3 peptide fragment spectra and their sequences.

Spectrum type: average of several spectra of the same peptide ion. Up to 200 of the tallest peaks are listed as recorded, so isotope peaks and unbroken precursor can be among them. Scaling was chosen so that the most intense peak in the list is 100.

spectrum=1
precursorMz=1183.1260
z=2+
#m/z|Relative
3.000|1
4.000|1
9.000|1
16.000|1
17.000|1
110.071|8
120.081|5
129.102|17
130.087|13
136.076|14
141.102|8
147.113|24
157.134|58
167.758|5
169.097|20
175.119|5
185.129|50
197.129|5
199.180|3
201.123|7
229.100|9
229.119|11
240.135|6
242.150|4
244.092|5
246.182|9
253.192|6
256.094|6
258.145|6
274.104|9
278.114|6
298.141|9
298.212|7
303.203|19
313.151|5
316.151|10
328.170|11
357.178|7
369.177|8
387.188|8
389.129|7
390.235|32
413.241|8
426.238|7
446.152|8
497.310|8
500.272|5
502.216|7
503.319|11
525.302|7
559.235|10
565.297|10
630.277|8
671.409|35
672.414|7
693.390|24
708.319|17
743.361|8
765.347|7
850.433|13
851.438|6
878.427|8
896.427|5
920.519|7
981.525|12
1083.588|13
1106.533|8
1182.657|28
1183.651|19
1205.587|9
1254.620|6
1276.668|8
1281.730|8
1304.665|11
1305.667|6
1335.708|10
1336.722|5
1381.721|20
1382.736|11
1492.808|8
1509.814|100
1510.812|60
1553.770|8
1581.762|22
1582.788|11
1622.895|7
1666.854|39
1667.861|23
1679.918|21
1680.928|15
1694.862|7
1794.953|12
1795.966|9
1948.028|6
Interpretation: AIIDSADGLPMVVYNIPALSGVK with a sodium ion in place of a proton (+21.982 Da); the site is not settled
Reliability: 99%
Fragment matches:
147.113 → y_1
246.182 → y_2
303.203 → y_3
390.235 → y_4
503.319 → y_5
671.409 → y_7
1794.953 → y_17
185.129 → b_2
298.212 → b_3
413.241 → b_4
500.272 → b_5
708.319 → b_7
765.347 → b_8
878.427 → b_9
1205.587 → b_12
1304.665 → b_13
1581.762 → b_15
1694.862 → b_16
129.102 → y_1-H2O
130.087 → y_1-NH3
157.134 → a_2
850.433 → a_9
1276.668 → a_13
1553.770 → a_15
1666.854 → a_16
240.135 → internal-LSG-H2O
256.094 → internal-DSA-H2O
258.145 → internal-LSG
274.104 → internal-DSA
298.141 → internal-IDS-H2O
316.151 → internal-IDS
328.170 → internal-PMV
387.188 → internal-IDSA
426.238 → internal-PALSG
525.302 → internal-PALSGV
136.076 → imm(Y)
672.414 → y_7 M+1
851.438 → a_9 M+1
1305.667 → b_13 M+1
1582.788 → b_15 M+1
1667.861 → a_16 M+1
1795.966 → y_17 M+1

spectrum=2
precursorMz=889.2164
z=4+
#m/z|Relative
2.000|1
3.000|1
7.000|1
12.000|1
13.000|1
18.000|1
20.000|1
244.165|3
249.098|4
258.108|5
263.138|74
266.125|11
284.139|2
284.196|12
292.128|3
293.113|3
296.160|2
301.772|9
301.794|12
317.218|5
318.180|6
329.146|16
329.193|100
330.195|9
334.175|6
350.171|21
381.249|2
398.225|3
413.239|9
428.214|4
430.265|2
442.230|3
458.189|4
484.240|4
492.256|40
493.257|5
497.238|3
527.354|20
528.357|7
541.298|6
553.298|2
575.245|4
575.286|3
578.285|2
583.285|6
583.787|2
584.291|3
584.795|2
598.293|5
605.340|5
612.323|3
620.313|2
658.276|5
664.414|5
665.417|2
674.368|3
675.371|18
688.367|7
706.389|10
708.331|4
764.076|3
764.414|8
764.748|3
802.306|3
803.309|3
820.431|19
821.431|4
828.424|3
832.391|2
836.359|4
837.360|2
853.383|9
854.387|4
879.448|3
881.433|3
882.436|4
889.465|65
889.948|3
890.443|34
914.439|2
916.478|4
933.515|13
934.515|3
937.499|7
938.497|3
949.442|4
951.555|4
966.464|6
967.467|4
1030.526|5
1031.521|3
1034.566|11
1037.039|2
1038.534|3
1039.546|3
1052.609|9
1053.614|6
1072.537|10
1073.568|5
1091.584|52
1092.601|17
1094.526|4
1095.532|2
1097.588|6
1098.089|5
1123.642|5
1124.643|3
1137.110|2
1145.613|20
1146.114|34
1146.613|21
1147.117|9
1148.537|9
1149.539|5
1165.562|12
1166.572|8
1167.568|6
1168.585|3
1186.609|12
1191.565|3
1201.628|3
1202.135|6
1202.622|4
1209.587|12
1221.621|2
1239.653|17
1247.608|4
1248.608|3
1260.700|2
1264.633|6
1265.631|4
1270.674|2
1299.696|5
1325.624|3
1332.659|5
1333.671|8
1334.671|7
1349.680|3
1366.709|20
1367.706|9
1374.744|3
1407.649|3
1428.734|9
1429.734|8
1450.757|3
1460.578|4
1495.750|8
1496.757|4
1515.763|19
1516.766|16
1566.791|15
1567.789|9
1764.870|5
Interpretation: YGIYNQNLQAVPPTGSISYINHATSSIHPIVAK
Reliability: 90%
Fragment matches:
317.218 → y_3
527.354 → y_5
664.414 → y_6
951.555 → y_9
1052.609 → y_10
1123.642 → y_11
1260.700 → y_12
1374.744 → y_13
1145.613 → y_22^2
764.076 → y_22^3
334.175 → b_3
497.238 → b_4
853.383 → b_7
966.464 → b_8
1094.526 → b_9
1165.562 → b_10
1264.633 → b_11
836.359 → b_7-NH3
949.442 → b_8-NH3
1148.537 → b_10-NH3
1247.608 → b_11-NH3
528.357 → y_5 M+1
665.417 → y_6 M+1
837.360 → b_7-NH3 M+1
854.387 → b_7 M+1
967.467 → b_8 M+1
1053.614 → y_10 M+1
1095.532 → b_9 M+1
1124.643 → y_11 M+1
1146.114 → y_22^2 M+1
1146.613 → y_22^2 M+2
1147.117 → y_22^2 M+3
1149.539 → b_10-NH3 M+1
1166.572 → b_10 M+1
1167.568 → b_10 M+2
1168.585 → b_10 M+3
1248.608 → b_11-NH3 M+1
1265.631 → b_11 M+1

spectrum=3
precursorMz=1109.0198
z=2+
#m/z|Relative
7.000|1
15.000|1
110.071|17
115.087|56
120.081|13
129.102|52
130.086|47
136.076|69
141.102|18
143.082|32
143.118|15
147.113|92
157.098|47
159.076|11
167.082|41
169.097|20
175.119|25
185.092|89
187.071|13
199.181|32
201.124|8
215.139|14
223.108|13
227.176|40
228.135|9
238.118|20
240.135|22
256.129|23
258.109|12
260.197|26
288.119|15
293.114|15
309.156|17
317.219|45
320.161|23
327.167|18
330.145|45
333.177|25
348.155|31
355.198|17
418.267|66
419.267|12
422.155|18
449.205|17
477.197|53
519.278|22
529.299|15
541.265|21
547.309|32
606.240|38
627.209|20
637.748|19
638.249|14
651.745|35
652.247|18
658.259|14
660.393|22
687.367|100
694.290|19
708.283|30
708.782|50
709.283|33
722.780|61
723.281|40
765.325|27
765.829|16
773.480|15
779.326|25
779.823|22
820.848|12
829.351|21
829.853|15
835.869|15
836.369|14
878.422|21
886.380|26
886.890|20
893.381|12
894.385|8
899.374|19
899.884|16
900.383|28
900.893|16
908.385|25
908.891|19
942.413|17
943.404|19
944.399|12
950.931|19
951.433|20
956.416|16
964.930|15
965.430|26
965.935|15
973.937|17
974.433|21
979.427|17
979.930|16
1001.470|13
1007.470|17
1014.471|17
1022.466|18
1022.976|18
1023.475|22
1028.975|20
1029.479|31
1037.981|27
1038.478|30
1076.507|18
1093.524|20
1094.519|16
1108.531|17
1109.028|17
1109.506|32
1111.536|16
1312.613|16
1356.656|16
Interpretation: AAPSYEELSNSQELLETGIK and a potassium ion in place of a proton (+37.956 Da), position not fixed by the fragments
Reliability: 99%
Fragment matches:
147.113 → y_1
260.197 → y_2
317.219 → y_3
418.267 → y_4
547.309 → y_5
660.393 → y_6
773.480 → y_7
1037.981 → y_18^2
143.082 → b_2
240.135 → b_3
327.167 → b_4
129.102 → y_1-H2O
130.086 → y_1-NH3
529.299 → y_5-H2O
1028.975 → y_18-H2O^2
1029.479 → y_18-NH3^2
309.156 → b_4-H2O
115.087 → a_2
1109.028 → parent^2
238.118 → internal-APS-H2O
256.129 → internal-APS
288.119 → internal-ETG
330.145 → internal-NSQ
348.155 → internal-PSY
422.155 → internal-YEE
477.197 → internal-PSYE
606.240 → internal-PSYEE
136.076 → imm(Y)
419.267 → y_4 M+1
1038.478 → y_18^2 M+1

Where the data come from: Biological source: Escherichia coli. The technique used to fragment the peptides was HCD.